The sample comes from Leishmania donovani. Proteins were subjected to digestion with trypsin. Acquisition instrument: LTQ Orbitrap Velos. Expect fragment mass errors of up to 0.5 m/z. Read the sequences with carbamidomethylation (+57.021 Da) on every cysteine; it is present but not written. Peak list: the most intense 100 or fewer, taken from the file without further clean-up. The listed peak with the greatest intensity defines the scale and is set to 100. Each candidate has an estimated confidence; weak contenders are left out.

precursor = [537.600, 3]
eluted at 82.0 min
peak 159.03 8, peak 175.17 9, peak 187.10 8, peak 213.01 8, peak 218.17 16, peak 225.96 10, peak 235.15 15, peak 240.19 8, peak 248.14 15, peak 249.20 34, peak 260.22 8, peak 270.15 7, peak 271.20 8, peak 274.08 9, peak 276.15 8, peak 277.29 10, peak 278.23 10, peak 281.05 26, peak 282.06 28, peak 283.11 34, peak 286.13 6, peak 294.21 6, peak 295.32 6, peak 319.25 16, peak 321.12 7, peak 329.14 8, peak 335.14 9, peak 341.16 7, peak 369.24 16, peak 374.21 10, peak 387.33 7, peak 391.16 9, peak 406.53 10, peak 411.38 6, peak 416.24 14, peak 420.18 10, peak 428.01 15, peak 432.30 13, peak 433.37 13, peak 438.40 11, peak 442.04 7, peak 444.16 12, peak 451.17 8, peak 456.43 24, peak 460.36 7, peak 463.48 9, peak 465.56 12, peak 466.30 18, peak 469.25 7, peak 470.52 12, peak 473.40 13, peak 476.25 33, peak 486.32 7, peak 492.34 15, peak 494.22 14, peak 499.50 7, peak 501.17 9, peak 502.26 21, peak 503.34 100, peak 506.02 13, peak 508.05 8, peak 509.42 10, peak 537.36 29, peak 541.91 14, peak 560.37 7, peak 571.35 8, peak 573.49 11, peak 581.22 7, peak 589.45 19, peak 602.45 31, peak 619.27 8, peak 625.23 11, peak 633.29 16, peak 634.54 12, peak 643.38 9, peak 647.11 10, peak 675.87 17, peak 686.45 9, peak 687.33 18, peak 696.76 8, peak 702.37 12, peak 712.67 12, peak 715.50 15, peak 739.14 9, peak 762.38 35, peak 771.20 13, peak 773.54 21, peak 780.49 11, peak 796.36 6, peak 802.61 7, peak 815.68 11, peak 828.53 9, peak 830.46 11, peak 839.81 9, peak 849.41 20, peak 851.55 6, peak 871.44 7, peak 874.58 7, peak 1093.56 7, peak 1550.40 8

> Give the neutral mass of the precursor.
1609.778 Da, where the mass equals 3 times (m/z − 1.00728).

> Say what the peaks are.
y2 = 248.14; y3 = 319.25; y4 = 432.30; y5 = 503.34; y6 = 602.45; y10^2 = 571.35; b5 = 633.29; b11^2 = 647.11; y5-NH3 = 486.32; b2-H2O = 240.19; b10-H2O^2 = 581.22; b7-H2O^2 or y8-H2O^2 = 416.24; b6 or y7 = 762.38; b7 or y8 = 849.41

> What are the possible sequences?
{"KEPDYESCVAIATK": 0.99}

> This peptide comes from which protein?
H(+)-exporting diphosphatase (CGC20_3520, A0A504X036), residues 1506 to 1519; the same sequence is also encoded elsewhere (other genes: 2).

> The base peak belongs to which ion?
That peak, m/z 503.34, is y5: the last 5 residues (AIATK), charge 1+.